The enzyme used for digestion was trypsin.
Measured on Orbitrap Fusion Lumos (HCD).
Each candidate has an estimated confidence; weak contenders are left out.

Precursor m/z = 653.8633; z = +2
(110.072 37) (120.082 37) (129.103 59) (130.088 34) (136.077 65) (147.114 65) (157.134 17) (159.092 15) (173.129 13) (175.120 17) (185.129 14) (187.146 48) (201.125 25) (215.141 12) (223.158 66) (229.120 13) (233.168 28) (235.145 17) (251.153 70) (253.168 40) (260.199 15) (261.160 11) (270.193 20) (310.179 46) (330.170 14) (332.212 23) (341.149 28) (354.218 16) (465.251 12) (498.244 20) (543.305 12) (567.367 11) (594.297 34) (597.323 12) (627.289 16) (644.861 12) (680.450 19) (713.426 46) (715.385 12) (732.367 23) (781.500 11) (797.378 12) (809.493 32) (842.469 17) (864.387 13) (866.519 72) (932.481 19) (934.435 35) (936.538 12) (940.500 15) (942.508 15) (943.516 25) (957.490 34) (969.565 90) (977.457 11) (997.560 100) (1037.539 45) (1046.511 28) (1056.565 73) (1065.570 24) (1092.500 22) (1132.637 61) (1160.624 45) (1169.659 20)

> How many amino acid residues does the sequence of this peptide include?
A total of 11 residues.

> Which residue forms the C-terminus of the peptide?
K = lysine.

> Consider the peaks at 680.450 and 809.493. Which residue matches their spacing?
They sit 129.043 apart, and that matches glutamate (E) (residue mass 129.043).

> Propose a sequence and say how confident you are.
{"IRPSLIEGMYK": "90%"}

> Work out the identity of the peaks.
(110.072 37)[unknown] (120.082 37)[unknown] (129.103 59)[y1-H2O+] (130.088 34)[y1-NH3+] (136.077 65)[imm(Y)] (147.114 65)[y1+] (157.134 17)[unknown] (159.092 15)[unknown] (173.129 13)[unknown] (175.120 17)[unknown] (185.129 14)[unknown] (187.146 48)[unknown] (201.125 25)[unknown] (215.141 12)[unknown] (223.158 66)[unknown] (229.120 13)[unknown] (233.168 28)[unknown] (235.145 17)[unknown] (251.153 70)[unknown] (253.168 40)[b2-NH3+] (260.199 15)[unknown] (261.160 11)[unknown] (270.193 20)[b2+] (310.179 46)[y2+] (330.170 14)[unknown] (332.212 23)[b6-NH3++] (341.149 28)[unknown] (354.218 16)[unknown] (465.251 12)[unknown] (498.244 20)[y4+] (543.305 12)[unknown] (567.367 11)[b5+] (594.297 34)[unknown] (597.323 12)[y10++] (627.289 16)[y5+] (644.861 12)[precursor-H2O++] (680.450 19)[b6+] (713.426 46)[unknown] (715.385 12)[unknown] (732.367 23)[unknown] (781.500 11)[a7+] (797.378 12)[unknown] (809.493 32)[b7+] (842.469 17)[unknown] (864.387 13)[unknown] (866.519 72)[b8+] (932.481 19)[unknown] (934.435 35)[unknown] (936.538 12)[unknown] (940.500 15)[y8+] (942.508 15)[unknown] (943.516 25)[unknown] (957.490 34)[unknown] (969.565 90)[a9+] (977.457 11)[unknown] (997.560 100)[b9+] (1037.539 45)[y9+] (1046.511 28)[unknown] (1056.565 73)[unknown] (1065.570 24)[unknown] (1092.500 22)[unknown] (1132.637 61)[unknown] (1160.624 45)[b10+] (1169.659 20)[unknown]